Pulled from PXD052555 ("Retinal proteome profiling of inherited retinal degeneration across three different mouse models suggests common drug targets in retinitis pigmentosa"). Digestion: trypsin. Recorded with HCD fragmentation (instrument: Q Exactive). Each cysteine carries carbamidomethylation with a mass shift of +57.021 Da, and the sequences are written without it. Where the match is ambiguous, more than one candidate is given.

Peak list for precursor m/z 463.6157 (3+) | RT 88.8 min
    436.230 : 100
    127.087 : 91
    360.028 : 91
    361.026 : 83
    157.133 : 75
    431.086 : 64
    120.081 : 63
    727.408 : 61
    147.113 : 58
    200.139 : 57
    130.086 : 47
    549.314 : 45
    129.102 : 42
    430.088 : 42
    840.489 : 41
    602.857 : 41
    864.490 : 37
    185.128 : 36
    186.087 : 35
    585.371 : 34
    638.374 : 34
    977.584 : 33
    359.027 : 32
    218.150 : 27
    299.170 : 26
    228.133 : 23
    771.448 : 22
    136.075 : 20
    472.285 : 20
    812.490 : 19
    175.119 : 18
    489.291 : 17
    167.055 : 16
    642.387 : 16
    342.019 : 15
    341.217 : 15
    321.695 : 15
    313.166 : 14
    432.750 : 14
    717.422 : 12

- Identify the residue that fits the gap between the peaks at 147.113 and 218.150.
  The step is 71.037; alanine (A) has residue mass 71.037 and matches it.

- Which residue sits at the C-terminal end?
  Lysine (K).

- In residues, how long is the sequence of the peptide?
  Residues: 12.

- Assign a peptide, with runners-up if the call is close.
  1) LANLLFTRELAK (0.99)

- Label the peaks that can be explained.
  120.081 is immonium F | 129.102 is y1-H2O | 130.086 is y1-NH3 | 147.113 is y1 | 157.133 is a2 | 185.128 is b2 | 200.139 is y2-H2O | 218.150 is y2 | 299.170 is b3 | 341.217 is NLL internal | 432.750 is y7++ | 489.291 is y8++ | 602.857 is y10++ | 638.374 is y11++ | 717.422 is y6 | 864.490 is y7 | 977.584 is y8

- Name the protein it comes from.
  Retinol dehydrogenase 12 (Rdh12, Q8BYK4), residues 205 to 216.

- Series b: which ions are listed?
  b2 and b3.

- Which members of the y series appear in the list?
  y1, y2, y6, y7, y8, y10 and y11.

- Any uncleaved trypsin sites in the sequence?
  It contains 1, located after R8.